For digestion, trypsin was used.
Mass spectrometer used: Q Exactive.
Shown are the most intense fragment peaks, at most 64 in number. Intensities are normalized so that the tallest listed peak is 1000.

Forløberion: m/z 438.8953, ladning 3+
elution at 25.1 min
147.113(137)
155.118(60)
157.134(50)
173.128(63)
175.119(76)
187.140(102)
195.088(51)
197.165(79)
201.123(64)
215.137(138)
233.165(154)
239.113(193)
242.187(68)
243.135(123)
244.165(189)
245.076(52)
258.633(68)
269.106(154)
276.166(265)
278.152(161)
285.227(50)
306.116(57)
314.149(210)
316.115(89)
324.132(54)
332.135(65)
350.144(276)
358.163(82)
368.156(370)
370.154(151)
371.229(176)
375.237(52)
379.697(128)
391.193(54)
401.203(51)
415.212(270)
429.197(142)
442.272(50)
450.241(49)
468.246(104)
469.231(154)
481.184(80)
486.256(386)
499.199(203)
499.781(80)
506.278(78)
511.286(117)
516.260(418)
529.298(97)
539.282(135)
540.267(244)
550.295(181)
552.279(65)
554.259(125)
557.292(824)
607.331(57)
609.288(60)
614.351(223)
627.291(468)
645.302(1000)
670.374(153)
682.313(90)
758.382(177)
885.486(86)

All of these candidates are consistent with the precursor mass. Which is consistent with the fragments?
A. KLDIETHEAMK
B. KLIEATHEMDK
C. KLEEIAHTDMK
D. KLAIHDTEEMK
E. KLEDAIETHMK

Candidate E, KLEDAIETHMK.

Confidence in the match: confident
Interpreted peaks: 147.11 [y1] | 239.11 [internal TH] | 242.19 [b2] | 243.14 [internal LE] | 245.08 [internal ED] | 258.63 [y4 2+] | 269.11 [internal HM] | 278.15 [y2] | 314.15 [y5-H2O 2+] | 316.12 [internal EDA] | 350.14 [internal ETH-H2O] | 358.16 [internal LED] | 368.16 [internal ETH] | 370.15 [internal THM] | 371.23 [b3] | 379.70 [y6 2+] | 415.21 [y3] | 429.20 [internal LEDA] | 468.25 [b4-H2O] | 469.23 [b4-NH3] | 486.26 [b4] | 499.20 [internal ETHM] | 516.26 [y4] | 529.30 [a5] | 539.28 [b5-H2O] | 540.27 [b5-NH3] | 557.29 [b5] | 627.29 [y5-H2O] | 645.30 [y5] | 670.37 [b6] | 758.38 [y6]